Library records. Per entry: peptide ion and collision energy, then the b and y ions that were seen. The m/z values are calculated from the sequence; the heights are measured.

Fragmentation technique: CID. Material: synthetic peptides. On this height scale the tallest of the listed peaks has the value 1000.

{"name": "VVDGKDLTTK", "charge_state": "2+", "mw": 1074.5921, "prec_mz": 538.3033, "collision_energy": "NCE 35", "mz": [199.144, 248.160, 314.171, 349.208, 371.193, 381.721, 439.235, 462.292, 488.769, 499.287, 577.319, 614.314, 705.414, 727.398, 762.436, 828.446, 877.463, 929.494, 976.531], "i": [140, 40, 100, 40, 20, 180, 890, 220, 530, 50, 160, 180, 50, 40, 290, 50, 1000, 60, 30], "label": ["b2", "y2", "b3", "y3", "b4", "y7²⁺", "y8²⁺", "y4", "y9²⁺", "b5", "y5", "b6", "y6", "b7", "y7", "b8", "y8", "b9", "y9"]}

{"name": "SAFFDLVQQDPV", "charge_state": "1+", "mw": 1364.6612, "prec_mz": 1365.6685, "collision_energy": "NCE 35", "mz": [568.240, 586.283, 681.324, 685.352, 780.393, 798.436, 908.451, 1036.510, 1151.537, 1207.599], "i": [127, 253, 266, 89, 949, 63, 291, 380, 1000, 38], "label": ["b5", "y5", "b6", "y6", "b7", "y7", "b8", "b9", "b10", "y10"]}

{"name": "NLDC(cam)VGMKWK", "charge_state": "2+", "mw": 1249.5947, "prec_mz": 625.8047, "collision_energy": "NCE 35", "mz": [228.134, 325.178, 333.192, 343.161, 454.728, 459.712, 461.287, 503.192, 512.241, 552.752, 568.783, 592.328, 602.260, 649.349, 659.282, 748.417, 790.322, 908.448, 918.417, 1023.475, 1104.496], "i": [207, 52, 293, 138, 241, 17, 172, 190, 604, 34, 362, 121, 276, 621, 34, 259, 86, 604, 86, 1000, 241], "label": ["b2", "y5²⁺", "y2", "b3", "y7²⁺", "b8²⁺", "y3", "b4", "y8²⁺", "b9²⁺", "y9²⁺", "y4", "b5", "y5", "b6", "y6", "b7", "y7", "b8", "y8", "b9"]}

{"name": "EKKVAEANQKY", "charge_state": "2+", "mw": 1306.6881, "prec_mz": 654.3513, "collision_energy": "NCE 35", "mz": [258.145, 310.176, 386.240, 485.308, 499.767, 525.783, 552.278, 556.345, 563.814, 589.830, 623.315, 685.388, 752.357, 756.425, 823.394, 870.468, 922.463, 998.527, 1050.558], "i": [14, 122, 81, 108, 135, 351, 216, 68, 771, 1000, 959, 81, 243, 135, 514, 95, 365, 230, 378], "label": ["b2", "y2", "b3", "b4", "b9²⁺", "y9²⁺", "y4", "b5", "b10²⁺", "y10²⁺", "y5", "b6", "y6", "b7", "y7", "b8", "y8", "b9", "y9"]}

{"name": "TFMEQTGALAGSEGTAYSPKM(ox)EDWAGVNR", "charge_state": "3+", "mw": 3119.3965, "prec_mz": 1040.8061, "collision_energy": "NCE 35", "mz": [380.164, 445.252, 509.206, 516.289, 611.288, 637.265, 659.814, 702.368, 703.330, 738.313, 784.862, 795.334, 817.395, 820.380, 866.371, 870.904, 899.415, 946.438, 963.936, 979.455, 1007.452, 1014.473, 1050.492, 1071.481, 1093.473, 1107.514, 1128.024, 1163.542, 1192.053, 1194.546, 1210.025, 1242.577, 1306.606, 1318.621, 1323.589, 1367.094, 1371.127, 1405.653, 1436.647, 1552.695, 1568.716, 1715.758], "i": [20, 30, 30, 20, 20, 40, 80, 240, 270, 60, 60, 20, 30, 60, 100, 30, 170, 50, 170, 150, 270, 110, 10, 1000, 20, 40, 690, 250, 880, 40, 20, 690, 320, 60, 10, 20, 150, 40, 260, 10, 20, 30], "label": ["b3", "y4", "b4", "y5", "y10²⁺", "b5", "y11²⁺", "y6", "y12²⁺", "b6", "y13²⁺", "b7", "y7", "y14²⁺", "b8", "y15²⁺", "y16²⁺", "y8", "y17²⁺", "b9", "y18²⁺", "b20²⁺", "b10", "y20²⁺", "y9", "b11", "y21²⁺", "y22²⁺", "y23²⁺", "b12", "b23²⁺", "y24²⁺", "y25²⁺", "y11", "b13", "b26²⁺", "y26²⁺", "y12", "y27²⁺", "b16", "y13", "b17"]}

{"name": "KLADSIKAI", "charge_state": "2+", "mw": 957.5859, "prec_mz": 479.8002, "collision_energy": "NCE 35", "mz": [203.139, 242.186, 313.223, 314.687, 331.234, 414.253, 415.753, 428.250, 444.318, 515.282, 531.350, 628.366, 646.377, 717.414, 756.461, 827.499, 830.498], "i": [662, 108, 68, 135, 95, 1000, 14, 162, 41, 27, 149, 757, 95, 338, 324, 122, 311], "label": ["y2", "b2", "b3", "b6²⁺", "y3", "b8²⁺", "y8²⁺", "b4", "y4", "b5", "y5", "b6", "y6", "y7", "b7", "b8", "y8"]}

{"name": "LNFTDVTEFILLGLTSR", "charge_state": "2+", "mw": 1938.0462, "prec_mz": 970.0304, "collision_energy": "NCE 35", "mz": [363.199, 375.203, 476.250, 510.316, 533.304, 574.837, 591.277, 625.361, 646.388, 690.346, 759.472, 782.933, 791.393, 856.467, 872.556, 913.488, 920.436, 1019.625, 1067.504, 1148.667, 1180.589, 1249.715, 1293.672, 1348.783, 1406.757, 1463.778, 1564.858, 1576.862, 1677.910, 1711.927, 1764.942], "i": [90, 30, 250, 60, 1000, 20, 50, 150, 530, 80, 570, 30, 60, 120, 270, 120, 200, 350, 130, 230, 270, 650, 340, 110, 450, 260, 160, 90, 30, 60, 20], "label": ["y3", "b3", "b4", "y9²⁺", "y5", "y10²⁺", "b5", "y11²⁺", "y6", "b6", "y7", "y14²⁺", "b7", "y15²⁺", "y8", "y16²⁺", "b8", "y9", "b9", "y10", "b10", "y11", "b11", "y12", "b12", "b13", "y14", "b14", "b15", "y15", "b16"]}

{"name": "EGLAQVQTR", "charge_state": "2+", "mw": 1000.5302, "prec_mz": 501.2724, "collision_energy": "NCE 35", "mz": [175.119, 187.071, 276.167, 300.155, 316.180, 351.698, 371.193, 404.225, 408.240, 436.751, 598.320, 631.352, 702.389, 726.378, 815.473, 827.426, 872.495], "i": [245, 85, 436, 117, 53, 138, 117, 1000, 255, 85, 106, 915, 575, 64, 43, 53, 11], "label": ["y1", "b2", "y2", "b3", "y5²⁺", "y6²⁺", "b4", "y3", "y7²⁺", "y8²⁺", "b6", "y5", "y6", "b7", "y7", "b8", "y8"]}

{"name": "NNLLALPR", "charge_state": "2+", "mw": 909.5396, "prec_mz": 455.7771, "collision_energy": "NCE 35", "mz": [175.119, 229.093, 272.172, 285.192, 341.734, 342.177, 385.256, 398.756, 526.298, 569.377, 639.382, 682.461], "i": [60, 340, 320, 10, 70, 1000, 390, 40, 190, 940, 110, 340], "label": ["y1", "b2", "y2", "y5²⁺", "y6²⁺", "b3", "y3", "y7²⁺", "b5", "y5", "b6", "y6"]}

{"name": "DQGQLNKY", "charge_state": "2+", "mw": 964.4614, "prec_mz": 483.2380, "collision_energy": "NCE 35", "mz": [182.081, 244.093, 301.114, 310.176, 361.695, 392.701, 424.219, 425.725, 429.173, 537.303, 542.257, 656.300, 665.362, 722.383, 784.395, 850.442], "i": [510, 470, 80, 280, 10, 200, 430, 180, 270, 400, 210, 230, 100, 1000, 640, 30], "label": ["y1", "b2", "b3", "y2", "y6²⁺", "b7²⁺", "y3", "y7²⁺", "b4", "y4", "b5", "b6", "y5", "y6", "b7", "y7"]}

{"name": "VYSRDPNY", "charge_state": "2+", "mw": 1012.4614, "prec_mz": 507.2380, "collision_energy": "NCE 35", "mz": [182.081, 263.139, 296.124, 350.171, 359.680, 376.172, 393.177, 416.701, 457.704, 621.299, 664.305, 718.352, 751.337, 832.395, 914.400], "i": [60, 240, 20, 30, 10, 20, 250, 440, 100, 290, 40, 30, 1000, 160, 60], "label": ["y1", "b2", "y2", "b3", "b6²⁺", "y6²⁺", "y3", "b7²⁺", "y7²⁺", "b5", "y5", "b6", "y6", "b7", "y7"]}